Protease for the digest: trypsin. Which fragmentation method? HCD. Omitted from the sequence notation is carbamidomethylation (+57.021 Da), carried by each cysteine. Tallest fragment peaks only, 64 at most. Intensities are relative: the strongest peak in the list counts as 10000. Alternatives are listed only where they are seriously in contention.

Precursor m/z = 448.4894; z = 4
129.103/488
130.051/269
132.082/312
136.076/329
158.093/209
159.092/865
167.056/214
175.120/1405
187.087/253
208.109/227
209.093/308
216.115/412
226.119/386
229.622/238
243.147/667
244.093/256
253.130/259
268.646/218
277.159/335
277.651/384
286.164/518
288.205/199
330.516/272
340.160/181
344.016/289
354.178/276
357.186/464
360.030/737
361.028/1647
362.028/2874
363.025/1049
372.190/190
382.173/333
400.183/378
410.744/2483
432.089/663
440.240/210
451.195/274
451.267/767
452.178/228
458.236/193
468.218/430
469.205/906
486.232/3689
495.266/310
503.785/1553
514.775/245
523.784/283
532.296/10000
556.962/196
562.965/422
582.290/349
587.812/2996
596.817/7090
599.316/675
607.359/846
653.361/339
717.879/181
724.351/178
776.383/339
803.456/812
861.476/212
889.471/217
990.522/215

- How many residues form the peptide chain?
  A total of 15 residues.

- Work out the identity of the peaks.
  136.076 = immonium Y, 158.093 = y1-NH3, 159.092 = immonium W, 175.120 = y1, 226.119 = b2-NH3, 243.147 = b2, 244.093 = int. NE, 288.205 = y2, 340.160 = b3-NH3, 354.178 = int. KNE-H2O, 357.186 = b3, 372.190 = int. KNE, 410.744 = y7²⁺, 451.267 = y3, 458.236 = a4, 468.218 = b4-H2O, 469.205 = b4-NH3, 486.232 = b4, 503.785 = y8²⁺, 523.784 = y9-NH3²⁺, 532.296 = y9²⁺, 582.290 = b5-NH3, 587.812 = y10-H2O²⁺, 596.817 = y10²⁺, 599.316 = b5, 607.359 = y5, 653.361 = y11²⁺, 717.879 = y12²⁺, 803.456 = y7-NH3

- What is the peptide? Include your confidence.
  #1 NKNELEGWGRGVYIR (confidence 0.99)